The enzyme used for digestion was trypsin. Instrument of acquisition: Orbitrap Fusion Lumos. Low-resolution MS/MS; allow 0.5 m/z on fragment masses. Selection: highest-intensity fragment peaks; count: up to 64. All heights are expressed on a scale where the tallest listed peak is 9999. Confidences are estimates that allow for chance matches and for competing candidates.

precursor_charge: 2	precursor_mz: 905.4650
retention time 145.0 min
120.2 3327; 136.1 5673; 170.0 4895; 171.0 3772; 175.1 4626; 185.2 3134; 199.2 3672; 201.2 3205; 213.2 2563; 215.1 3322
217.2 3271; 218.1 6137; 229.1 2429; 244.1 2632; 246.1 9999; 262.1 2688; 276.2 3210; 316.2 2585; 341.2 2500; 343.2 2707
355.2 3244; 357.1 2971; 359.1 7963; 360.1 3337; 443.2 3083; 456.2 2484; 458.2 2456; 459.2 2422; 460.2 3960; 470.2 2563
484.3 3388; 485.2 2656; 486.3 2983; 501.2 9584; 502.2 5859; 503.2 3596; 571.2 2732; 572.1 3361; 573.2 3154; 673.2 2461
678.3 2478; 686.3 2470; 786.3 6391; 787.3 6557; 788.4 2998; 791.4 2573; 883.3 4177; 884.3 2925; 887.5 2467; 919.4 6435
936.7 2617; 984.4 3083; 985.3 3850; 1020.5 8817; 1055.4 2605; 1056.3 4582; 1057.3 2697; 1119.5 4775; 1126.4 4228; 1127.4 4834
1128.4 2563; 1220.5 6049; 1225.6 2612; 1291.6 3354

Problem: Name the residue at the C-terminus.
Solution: The residue is arginine (R).

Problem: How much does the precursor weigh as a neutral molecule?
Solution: A neutral mass of 1808.915 Da follows from (m/z − 1.00728) × 2.

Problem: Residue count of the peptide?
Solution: Peptide length = 19 residues.

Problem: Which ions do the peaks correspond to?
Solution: y1+ at 175.1 | y2+ at 276.2 | y4+ at 460.2 | y6+ at 678.3 | y7+ at 791.4 | y9+ at 919.4 | y10+ at 1020.5 | y11+ at 1119.5 | y12+ at 1220.5 | y13+ at 1291.6 | b7-H2O+ at 572.1 | b8-H2O+ at 673.2 | immonium F at 120.2

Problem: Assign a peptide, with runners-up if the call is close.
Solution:
1. SDMGGAATVTGALAFAITR [99%]

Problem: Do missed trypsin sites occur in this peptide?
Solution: No site was missed.

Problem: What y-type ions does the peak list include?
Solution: y1, y2, y4, y6, y7, y9, y10, y11, y12 and y13.